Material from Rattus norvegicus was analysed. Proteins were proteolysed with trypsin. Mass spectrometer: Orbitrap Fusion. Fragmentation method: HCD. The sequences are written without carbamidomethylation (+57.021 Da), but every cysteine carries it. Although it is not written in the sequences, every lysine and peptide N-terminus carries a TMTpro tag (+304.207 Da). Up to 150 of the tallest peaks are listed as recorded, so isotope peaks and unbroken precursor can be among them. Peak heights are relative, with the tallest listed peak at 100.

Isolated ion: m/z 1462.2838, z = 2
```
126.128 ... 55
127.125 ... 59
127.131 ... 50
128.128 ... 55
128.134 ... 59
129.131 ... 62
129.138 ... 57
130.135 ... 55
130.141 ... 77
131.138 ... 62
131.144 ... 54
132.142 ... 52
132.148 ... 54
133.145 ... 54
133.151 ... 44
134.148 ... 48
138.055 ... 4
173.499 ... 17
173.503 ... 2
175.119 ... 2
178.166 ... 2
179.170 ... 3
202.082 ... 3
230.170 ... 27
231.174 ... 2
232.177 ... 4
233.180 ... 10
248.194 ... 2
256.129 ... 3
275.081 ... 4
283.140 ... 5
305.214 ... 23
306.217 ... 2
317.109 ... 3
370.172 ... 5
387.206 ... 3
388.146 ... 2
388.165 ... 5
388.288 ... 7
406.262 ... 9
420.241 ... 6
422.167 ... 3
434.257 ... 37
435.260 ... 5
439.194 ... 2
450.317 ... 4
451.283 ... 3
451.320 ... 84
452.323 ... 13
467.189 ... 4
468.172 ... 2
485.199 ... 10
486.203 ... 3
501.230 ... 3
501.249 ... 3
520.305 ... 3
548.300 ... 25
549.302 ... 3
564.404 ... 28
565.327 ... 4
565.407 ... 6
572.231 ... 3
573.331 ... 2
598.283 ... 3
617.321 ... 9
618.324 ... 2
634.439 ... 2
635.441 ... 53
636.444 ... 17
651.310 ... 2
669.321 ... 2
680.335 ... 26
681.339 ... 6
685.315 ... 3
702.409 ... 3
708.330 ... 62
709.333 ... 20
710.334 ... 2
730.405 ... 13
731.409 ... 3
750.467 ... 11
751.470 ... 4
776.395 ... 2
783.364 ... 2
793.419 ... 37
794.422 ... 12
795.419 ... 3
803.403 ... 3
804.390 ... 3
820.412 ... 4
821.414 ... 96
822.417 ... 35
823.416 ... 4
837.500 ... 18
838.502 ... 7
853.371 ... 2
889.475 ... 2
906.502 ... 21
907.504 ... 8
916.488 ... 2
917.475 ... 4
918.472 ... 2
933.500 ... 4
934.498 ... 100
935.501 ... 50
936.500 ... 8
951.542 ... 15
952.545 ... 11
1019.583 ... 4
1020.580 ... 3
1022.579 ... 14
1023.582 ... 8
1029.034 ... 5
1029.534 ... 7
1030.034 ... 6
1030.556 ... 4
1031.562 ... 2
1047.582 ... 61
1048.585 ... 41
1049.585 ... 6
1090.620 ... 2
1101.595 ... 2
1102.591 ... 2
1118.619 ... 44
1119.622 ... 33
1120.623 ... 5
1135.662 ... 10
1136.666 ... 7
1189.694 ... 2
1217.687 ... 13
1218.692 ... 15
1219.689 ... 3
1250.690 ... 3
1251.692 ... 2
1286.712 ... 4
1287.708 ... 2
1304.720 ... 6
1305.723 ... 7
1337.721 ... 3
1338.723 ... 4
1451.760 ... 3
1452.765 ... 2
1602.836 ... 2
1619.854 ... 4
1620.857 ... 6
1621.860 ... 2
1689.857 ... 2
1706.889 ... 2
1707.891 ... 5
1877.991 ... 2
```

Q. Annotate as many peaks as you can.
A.
- tag reporter, 126.128
- tag reporter, 127.125
- tag reporter, 127.131
- tag reporter, 128.128
- tag reporter, 128.134
- tag reporter, 129.131
- tag reporter, 129.138
- tag reporter, 130.135
- tag reporter, 130.141
- tag reporter, 131.138
- tag reporter, 131.144
- tag reporter, 132.142
- tag reporter, 132.148
- tag reporter, 133.145
- tag reporter, 133.151
- tag reporter, 134.148
- int. NS, 202.082
- int. SPA, 256.129
- int. NC, 275.081
- int. PAN, 283.140
- tag ion, 305.214
- tag ion iso1, 306.217
- int. NSD, 317.109
- int. SPAN, 370.172
- int. CLI, 387.206
- int. ANSD, 388.146
- int. NCL, 388.165
- a(1), 406.262
- b(1), 434.257
- b(1) iso1, 435.260
- y(1), 451.320
- y(1) iso1, 452.323
- int. PANSD, 485.199
- int. PANSD iso1, 486.203
- int. NCLI, 501.249
- a(2), 520.305
- b(2), 548.300
- b(2) iso1, 549.302
- y(2), 564.404
- y(2) iso1, 565.407
- int. PANSDL, 598.283
- y(3), 635.441
- y(3) iso1, 636.444
- a(3), 680.335
- a(3) iso1, 681.339
- b(3), 708.330
- b(3) iso1, 709.333
- b(3) iso2, 710.334
- y(4), 750.467
- y(4) iso1, 751.470
- a(4), 793.419
- a(4) iso1, 794.422
- a(4) iso2, 795.419
- b(4)-H2O, 803.403
- b(4)-NH3, 804.390
- b(4), 821.414
- b(4) iso1, 822.417
- b(4) iso2, 823.416
- y(5), 837.500
- y(5) iso1, 838.502
- a(5), 906.502
- a(5) iso1, 907.504
- b(5)-H2O, 916.488
- b(5)-NH3, 917.475
- b(5)-NH3 iso1, 918.472
- b(5), 934.498
- b(5) iso1, 935.501
- b(5) iso2, 936.500
- y(6), 951.542
- y(6) iso1, 952.545
- a(6), 1019.583
- a(6) iso1, 1020.580
- y(7), 1022.579
- y(7) iso1, 1023.582
- b(6)-NH3, 1030.556
- b(6)-NH3 iso1, 1031.562
- b(6), 1047.582
- b(6) iso1, 1048.585
- b(6) iso2, 1049.585
- a(7), 1090.620
- b(7)-NH3, 1101.595
- b(7)-NH3 iso1, 1102.591
- b(7), 1118.619
- b(7) iso1, 1119.622
- b(7) iso2, 1120.623
- y(8), 1135.662
- y(8) iso1, 1136.666
- a(8), 1189.694
- b(8), 1217.687
- b(8) iso1, 1218.692
- b(8) iso2, 1219.689
- y(9), 1250.690
- y(9) iso1, 1251.692
- b(9)-H2O, 1286.712
- b(9)-H2O iso1, 1287.708
- b(9), 1304.720
- b(9) iso1, 1305.723
- y(10), 1337.721
- y(10) iso1, 1338.723
- y(11), 1451.760
- y(11) iso1, 1452.765
- y(13)-NH3, 1602.836
- y(13), 1619.854
- y(13) iso1, 1620.857
- y(13) iso2, 1621.860
- y(14)-NH3, 1689.857
- y(14), 1706.889

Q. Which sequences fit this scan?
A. ENCLILAVSPANSDLANSDALK (prob. 99%)